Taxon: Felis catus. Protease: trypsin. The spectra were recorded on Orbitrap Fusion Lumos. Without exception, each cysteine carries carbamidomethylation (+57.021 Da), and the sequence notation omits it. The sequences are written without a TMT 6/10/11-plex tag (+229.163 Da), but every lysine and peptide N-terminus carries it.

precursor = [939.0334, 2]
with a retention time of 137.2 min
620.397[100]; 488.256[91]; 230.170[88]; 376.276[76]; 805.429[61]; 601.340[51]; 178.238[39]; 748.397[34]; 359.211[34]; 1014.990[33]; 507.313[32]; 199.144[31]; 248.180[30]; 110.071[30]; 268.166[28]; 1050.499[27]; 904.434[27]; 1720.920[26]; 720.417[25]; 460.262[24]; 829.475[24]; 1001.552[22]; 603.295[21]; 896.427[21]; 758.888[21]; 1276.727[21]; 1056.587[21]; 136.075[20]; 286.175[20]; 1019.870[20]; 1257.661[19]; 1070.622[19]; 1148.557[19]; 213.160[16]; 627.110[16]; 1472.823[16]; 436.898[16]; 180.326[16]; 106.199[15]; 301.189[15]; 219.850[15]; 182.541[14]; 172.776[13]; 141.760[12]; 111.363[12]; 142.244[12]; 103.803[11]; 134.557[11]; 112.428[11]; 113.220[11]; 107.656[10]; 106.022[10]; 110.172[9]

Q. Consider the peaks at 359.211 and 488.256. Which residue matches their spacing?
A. With a residue mass of 129.043, glutamate (E) matches the gap of 129.045.

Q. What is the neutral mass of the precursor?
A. In daltons, 1876.052, from (m/z − 1.00728) × 2.

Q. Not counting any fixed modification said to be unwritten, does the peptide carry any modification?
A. No, nothing to report.

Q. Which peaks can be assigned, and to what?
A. 376.28 -> y1+ | 507.31 -> y2+ | 620.40 -> y3+ | 1276.73 -> y9+ | 359.21 -> b1+ | 488.26 -> b2+ | 601.34 -> b3+ | 748.40 -> b4+ | 805.43 -> b5+ | 1001.55 -> b7+ | 1257.66 -> b9+ | 460.26 -> a2+ | 720.42 -> a4+ | 230.17 -> intact tag

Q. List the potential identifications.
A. EEIFGPVQQIMK
Est. probability: 99%

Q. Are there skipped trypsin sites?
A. There are none.